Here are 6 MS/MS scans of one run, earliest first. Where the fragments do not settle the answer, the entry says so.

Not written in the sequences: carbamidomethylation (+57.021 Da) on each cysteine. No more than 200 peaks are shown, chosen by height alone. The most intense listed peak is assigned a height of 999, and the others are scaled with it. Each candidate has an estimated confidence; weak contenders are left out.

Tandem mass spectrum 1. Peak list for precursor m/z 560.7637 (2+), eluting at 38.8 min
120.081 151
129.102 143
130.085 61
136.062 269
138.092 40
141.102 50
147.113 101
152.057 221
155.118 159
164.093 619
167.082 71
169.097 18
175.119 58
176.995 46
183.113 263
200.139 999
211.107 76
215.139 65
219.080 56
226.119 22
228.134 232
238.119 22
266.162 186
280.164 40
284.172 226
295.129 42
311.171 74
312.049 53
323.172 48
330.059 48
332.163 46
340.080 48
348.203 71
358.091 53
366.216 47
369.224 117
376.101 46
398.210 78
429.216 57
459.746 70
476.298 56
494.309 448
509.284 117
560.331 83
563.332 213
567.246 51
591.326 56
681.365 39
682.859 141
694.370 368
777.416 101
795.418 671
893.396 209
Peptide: NLTMS[+79.9663]PLHK - almost certain
Annotation:
y1-H2O	129.102
y1-NH3	130.085
y1	147.113
a2	200.139
b2-NH3	211.107
LT internal	215.139
b2	228.134
y2-H2O	266.162
y2	284.172
b3-H2O	311.171
PLH internal	348.203
y7-H3PO4 2+	398.210
y4-H2O	476.298
y4	494.309
y5-H3PO4	563.332
y6-H3PO4	694.370
y7-H3PO4	795.418
y7	893.396

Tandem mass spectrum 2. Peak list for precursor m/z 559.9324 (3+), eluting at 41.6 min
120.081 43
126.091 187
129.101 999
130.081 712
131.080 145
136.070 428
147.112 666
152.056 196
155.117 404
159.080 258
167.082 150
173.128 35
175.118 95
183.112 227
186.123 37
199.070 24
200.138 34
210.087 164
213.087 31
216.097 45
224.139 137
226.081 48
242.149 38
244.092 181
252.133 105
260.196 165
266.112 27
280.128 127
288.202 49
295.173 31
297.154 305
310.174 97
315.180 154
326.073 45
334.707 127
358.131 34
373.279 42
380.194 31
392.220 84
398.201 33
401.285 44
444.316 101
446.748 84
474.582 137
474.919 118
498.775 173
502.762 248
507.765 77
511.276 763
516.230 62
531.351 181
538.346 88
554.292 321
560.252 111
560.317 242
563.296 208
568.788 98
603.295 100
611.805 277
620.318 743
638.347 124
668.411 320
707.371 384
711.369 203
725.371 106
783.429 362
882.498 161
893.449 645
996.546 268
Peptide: ASS[+79.9663]LNENVDHSALLK - highly likely
Annotation:
y1-H2O	129.101
a2	131.080
y1	147.112
y2	260.196
b3	326.073
y6 2+	334.707
y3	373.279
y7 2+	392.220
y4	444.316
y9 2+	498.775
y5	531.351
y10-H2O 2+	554.292
y10 2+	563.296
y11-NH3 2+	611.805
y11 2+	620.318
y6	668.411
y13-H3PO4 2+	711.369
y7	783.429
y8	882.498
y9	996.546

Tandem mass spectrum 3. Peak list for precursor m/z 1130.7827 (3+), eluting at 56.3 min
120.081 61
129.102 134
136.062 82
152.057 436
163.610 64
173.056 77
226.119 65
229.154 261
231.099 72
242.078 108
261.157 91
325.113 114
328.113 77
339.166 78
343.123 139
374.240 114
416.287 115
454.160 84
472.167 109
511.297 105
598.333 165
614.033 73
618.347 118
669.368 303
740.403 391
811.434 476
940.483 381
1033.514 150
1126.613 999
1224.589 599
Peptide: DGSTEDTASS[+79.9663]LCGEEDTEDEELEAAASHLNK - less likely / DGSTEDTAS[+79.9663]SLCGEEDTEDEELEAAASHLNK - less likely / DGSTEDTASSLCGEEDT[+79.9663]EDEELEAAASHLNK - less likely / DGS[+79.9663]TEDTASSLCGEEDTEDEELEAAASHLNK - less likely
The doubt is over which residue is modified.
Annotation under the best match:
y1-H2O	129.102
b2	173.056
TE internal	231.099
b3-H2O	242.078
y2	261.157
b4-H2O	343.123
y3	374.240
b5-H2O	472.167
y4	511.297
y5	598.333
y6	669.368
y7	740.403
y8	811.434
y9	940.483

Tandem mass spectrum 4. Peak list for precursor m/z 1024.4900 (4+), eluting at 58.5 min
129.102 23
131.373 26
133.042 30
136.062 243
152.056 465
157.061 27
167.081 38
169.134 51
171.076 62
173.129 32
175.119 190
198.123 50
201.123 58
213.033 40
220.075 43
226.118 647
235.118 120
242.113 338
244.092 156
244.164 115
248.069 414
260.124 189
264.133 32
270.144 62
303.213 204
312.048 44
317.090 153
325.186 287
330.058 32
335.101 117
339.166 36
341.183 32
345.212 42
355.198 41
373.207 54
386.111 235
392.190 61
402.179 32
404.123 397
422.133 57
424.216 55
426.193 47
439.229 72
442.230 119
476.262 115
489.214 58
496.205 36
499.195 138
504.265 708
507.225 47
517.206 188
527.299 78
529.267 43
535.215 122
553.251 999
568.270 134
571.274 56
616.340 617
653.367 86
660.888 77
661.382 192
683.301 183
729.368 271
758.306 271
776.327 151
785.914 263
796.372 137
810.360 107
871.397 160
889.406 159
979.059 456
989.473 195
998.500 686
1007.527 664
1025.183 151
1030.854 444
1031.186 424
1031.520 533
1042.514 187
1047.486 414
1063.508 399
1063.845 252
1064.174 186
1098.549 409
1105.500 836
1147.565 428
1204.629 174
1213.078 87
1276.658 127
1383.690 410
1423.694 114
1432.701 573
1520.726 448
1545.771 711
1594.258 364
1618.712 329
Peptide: SCSSISTALPQVNEDLVSLPHQLPEASEPPQS[+79.9663]PSEKR - highly likely
Annotation:
imm C(cam)	133.042
SI-CO internal	173.129
y1	175.119
PQ-CO internal	198.123
SI internal	201.123
a2	220.075
PQ internal	226.118
PH internal	235.118
STA-H2O internal	242.113
NE internal	244.092
b2	248.069
STA internal	260.124
y2	303.213
b3-H2O	317.090
PQV internal	325.186
b3	335.101
ISTA internal	373.207
b4-H2O	404.123
b4	422.133
PQVN internal	439.229
PSEK internal	442.230
LPHQ internal	476.262
y9-H3PO4 2+	504.265
a5	507.225
b5-H2O	517.206
b5	535.215
y9 2+	553.251
PQVNE internal	568.270
y5	616.340
PQVNED internal	683.301
b8-H2O	776.327
b9-H2O	889.406
y18-H3PO4 2+	998.500
y9-H3PO4	1007.527
y18 2+	1047.486
y28 3+	1063.508
y28 3+ iso1	1063.845
y28 3+ iso2	1064.174
y20-H3PO4 2+	1098.549
y9	1105.500
y22-H3PO4 2+	1204.629
y25-H3PO4 2+	1383.690
y14-H3PO4	1520.726
y28-H3PO4 2+	1545.771
y14	1618.712

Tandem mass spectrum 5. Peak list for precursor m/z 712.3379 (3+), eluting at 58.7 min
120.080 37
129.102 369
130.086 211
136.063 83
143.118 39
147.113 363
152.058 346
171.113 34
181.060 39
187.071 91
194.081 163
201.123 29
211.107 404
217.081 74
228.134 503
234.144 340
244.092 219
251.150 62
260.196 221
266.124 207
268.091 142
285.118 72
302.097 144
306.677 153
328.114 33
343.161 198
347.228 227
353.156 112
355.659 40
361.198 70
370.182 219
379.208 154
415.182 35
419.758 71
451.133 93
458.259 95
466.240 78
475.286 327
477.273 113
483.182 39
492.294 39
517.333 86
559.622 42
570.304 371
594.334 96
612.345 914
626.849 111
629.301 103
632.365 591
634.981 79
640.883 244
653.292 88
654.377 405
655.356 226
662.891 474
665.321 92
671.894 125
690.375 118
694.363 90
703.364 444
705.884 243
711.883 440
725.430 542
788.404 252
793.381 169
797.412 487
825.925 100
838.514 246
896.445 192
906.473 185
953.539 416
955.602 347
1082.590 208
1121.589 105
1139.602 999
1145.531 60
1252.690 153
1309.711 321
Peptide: VQDTS[+79.9663]NTGLGEDIIHQLSK - highly likely / VQDT[+79.9663]SNTGLGEDIIHQLSK - less likely
The doubt is over which residue is modified.
Annotation under the best match:
y1-H2O	129.102
y1-NH3	130.086
GL-CO internal	143.118
y1	147.113
GL internal	171.113
GE internal	187.071
LS internal	201.123
b2-NH3	211.107
DT internal	217.081
b2	228.134
y2	234.144
QD internal	244.092
IH internal	251.150
HQ internal	266.124
GED internal	302.097
y5 2+	306.677
b3	343.161
y3	347.228
IHQ internal	379.208
LGED internal	415.182
y7 2+	419.758
y4-NH3	458.259
HQLS internal	466.240
y4	475.286
y8 2+	477.273
IIHQ internal	492.294
y10 2+	570.304
y5-H2O	594.334
y5	612.345
y11 2+	626.849
y12 2+	655.356
y13 2+	705.884
y6	725.430
y15-H3PO4 2+	797.412
y7	838.514
y8	953.539
y9	1082.590
y10-H2O	1121.589
y10	1139.602
y11	1252.690
y12	1309.711

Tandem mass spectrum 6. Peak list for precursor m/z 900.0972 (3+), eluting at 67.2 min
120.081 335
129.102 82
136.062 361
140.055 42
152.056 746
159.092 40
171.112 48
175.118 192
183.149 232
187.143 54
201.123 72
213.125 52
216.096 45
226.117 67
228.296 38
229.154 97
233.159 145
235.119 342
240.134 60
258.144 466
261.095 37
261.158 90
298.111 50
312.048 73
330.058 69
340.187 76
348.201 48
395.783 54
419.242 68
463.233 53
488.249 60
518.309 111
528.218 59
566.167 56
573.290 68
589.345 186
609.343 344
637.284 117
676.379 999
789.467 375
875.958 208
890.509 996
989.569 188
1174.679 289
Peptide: SGLFTNTEPHSIT[+79.9663]EDVTISAVMLR - about even / SGLFTNTEPHS[+79.9663]ITEDVTISAVMLR - less likely
The doubt is over which residue is modified.
Annotation under the best match:
imm F	120.081
GL internal	171.112
y1	175.118
SI internal	201.123
TN internal	216.096
PH internal	235.119
b3-H2O	240.134
b3	258.144
LF internal	261.158
y3	419.242
b5-H2O	488.249
y4	518.309
y5	589.345
y6	676.379
y7	789.467
y16-H3PO4 2+	875.958
y8	890.509
y9	989.569

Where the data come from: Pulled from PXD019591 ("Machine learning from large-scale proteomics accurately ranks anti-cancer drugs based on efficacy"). The sample originates from Homo sapiens. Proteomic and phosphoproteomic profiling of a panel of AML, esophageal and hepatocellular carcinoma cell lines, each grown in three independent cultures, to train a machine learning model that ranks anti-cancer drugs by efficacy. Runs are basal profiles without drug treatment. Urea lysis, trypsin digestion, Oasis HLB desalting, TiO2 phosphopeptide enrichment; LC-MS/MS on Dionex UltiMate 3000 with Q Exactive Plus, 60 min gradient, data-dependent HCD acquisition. Sample details: material: cancer cell line. The protein sample was treated with trypsin for digestion. Recorded on Q Exactive Plus.